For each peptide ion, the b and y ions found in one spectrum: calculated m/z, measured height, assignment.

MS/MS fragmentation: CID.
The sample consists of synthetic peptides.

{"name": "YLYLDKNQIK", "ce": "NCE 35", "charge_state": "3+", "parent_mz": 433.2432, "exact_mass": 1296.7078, "mz": [511.287,567.830,277.155,502.298,315.700,373.214,745.420], "intensity": [999,230,100,40,20,20,10], "label": ["y8++","y9++","b2","y4","y5++","y6++","y6"]}

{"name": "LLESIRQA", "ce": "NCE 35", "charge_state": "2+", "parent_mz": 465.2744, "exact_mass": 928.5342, "mz": [703.373,227.175,574.331,420.751,374.215,356.218,712.435,487.299,443.250,408.732,556.334,352.190,816.457,218.114], "intensity": [999,440,320,240,200,170,100,90,80,60,60,40,40,30], "label": ["y6","b2","y5","b7++","y3","b3","b6","y4","b4","y7++","b5","y6++","y7","y2"]}

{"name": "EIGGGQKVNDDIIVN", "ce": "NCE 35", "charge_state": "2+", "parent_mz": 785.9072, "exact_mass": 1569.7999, "mz": [719.880,670.352,769.420,613.804,721.386,1339.685,542.257,1226.601,664.844,998.490,345.213,557.262,458.297,636.333,688.351,883.463,232.129,802.394,1029.557,573.324,607.822,1113.517,515.282,901.463], "intensity": [999,699,539,300,230,220,200,160,90,60,50,50,40,40,40,40,30,30,30,20,20,20,10,10], "label": ["b14++","b7","b8","b12++","y14++","b13","b6","b12","y13++","b10","y3","b11++","y4","y12++","y6","b9","y2","y7","y9","y5","y11++","b11","y9++","y8"]}

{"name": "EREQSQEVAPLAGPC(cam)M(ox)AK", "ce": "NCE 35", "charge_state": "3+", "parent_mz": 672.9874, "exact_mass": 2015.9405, "mz": [480.736,529.249,960.464,698.347,1057.491,634.318,679.290,622.269,750.327,516.254,493.731,986.454,577.775,935.925,1031.501,630.284,863.411,900.406,311.638,340.149,444.196,887.385,365.185,525.216,543.252,565.788,737.855,758.343,826.888,286.151,375.667,866.406], "intensity": [999,679,579,509,420,400,360,340,230,180,170,90,80,60,60,40,40,40,30,30,30,30,20,20,20,20,20,20,20,10,10,10], "label": ["y9++","b9++","y9","b13++","b9","b11++","y6","y5","y7","y10++","b8++","b8","b10++","b17++","y10","b5","y8","b16++","y5++","y6++","b7++","b7","y3","y4","b4","y11++","y14++","b6","b15++","b2","y7++","y16++"]}

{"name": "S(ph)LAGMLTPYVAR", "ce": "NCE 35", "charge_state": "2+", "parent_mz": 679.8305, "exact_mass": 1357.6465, "mz": [706.388,605.341,819.472,1007.534,540.189,352.127,950.513,281.090,1078.571,754.320,653.273,246.156,409.148,345.224,508.288,1113.505,596.331,410.240,1184.542], "intensity": [999,889,879,470,240,190,160,90,90,80,70,60,60,40,30,30,20,10,10], "label": ["y6","y5","y7","y9","b5","b3","y8","b2","y10","b7","b6","y2","b4","y3","y4","b10","y11++","y7++","b11"]}

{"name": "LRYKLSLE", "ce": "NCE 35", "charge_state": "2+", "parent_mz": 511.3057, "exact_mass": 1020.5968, "mz": [437.779,674.435,561.351,761.467,261.145,270.192,337.721,381.237,874.551,433.256,752.419,148.060,348.177,454.764,461.261,589.356,281.179], "intensity": [999,611,388,306,223,176,153,141,141,129,129,59,59,59,59,35,12], "label": ["b7++","b5","b4","b6","y2","b2","b5++","b6++","b7","b3","y6","y1","y3","y7++","y4","y5","b4++"]}

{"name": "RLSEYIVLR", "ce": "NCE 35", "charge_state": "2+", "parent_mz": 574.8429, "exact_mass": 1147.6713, "mz": [974.567,663.419,861.483,175.119,762.414,992.578,486.267,496.792,879.493,500.355,487.787,649.330,387.271,288.203,357.224,431.245,270.192,325.169,440.250,792.461], "intensity": [999,785,785,571,571,571,500,428,428,357,285,285,214,143,143,143,71,71,71,71], "label": ["b8","y5","b7","y1","b6","y8","b4","y8++","y7","y4","b8++","b5","y3","y2","b3","b7++","b2","b5++","y7++","y6"]}

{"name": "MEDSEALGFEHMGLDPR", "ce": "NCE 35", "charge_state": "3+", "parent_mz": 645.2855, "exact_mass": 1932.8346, "mz": [831.842,833.335,272.172,837.383,901.904,636.314,776.313,579.772,671.832,779.870,261.090,592.192,736.354,376.117,551.261,557.304,623.756,663.229,774.329,980.403,463.149,689.276,1109.446], "intensity": [999,480,470,340,120,90,70,60,60,60,40,30,30,20,20,20,20,20,20,20,10,10,10], "label": ["b15++","b8","y2","y15++","y16++","y11++","b7","y10++","y12++","y14++","b2","b5","y13++","b3","y9++","y5","b11++","b6","b14++","b9","b4","b12++","b10"]}

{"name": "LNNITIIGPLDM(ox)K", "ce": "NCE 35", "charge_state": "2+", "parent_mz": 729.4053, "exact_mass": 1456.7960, "mz": [676.333,1003.549,789.417,619.312,782.477,902.502,669.393,342.177,455.261,839.499,294.148,409.175,556.309,1116.633,1164.662,1230.676,228.134,1049.635,672.863,522.259,615.842,1311.698], "intensity": [999,639,569,230,200,190,160,100,100,80,50,50,50,50,50,50,40,40,30,20,20,10], "label": ["y6","y9","y7","y5","b7","y8","b6","b3","b4","b8","y2","y3","b5","y10","b11","y11","b2","b10","y12++","y4","y11++","b12"]}

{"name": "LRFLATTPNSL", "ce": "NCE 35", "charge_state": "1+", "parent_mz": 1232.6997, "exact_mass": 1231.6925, "mz": [1119.616,1101.605,1014.573,430.230,803.477,530.345,531.277,601.382,702.430,417.261], "intensity": [999,150,110,70,50,20,20,20,20,10], "label": ["y10","b10","b9","y4","b7","b4","y5","b5","b6","b3"]}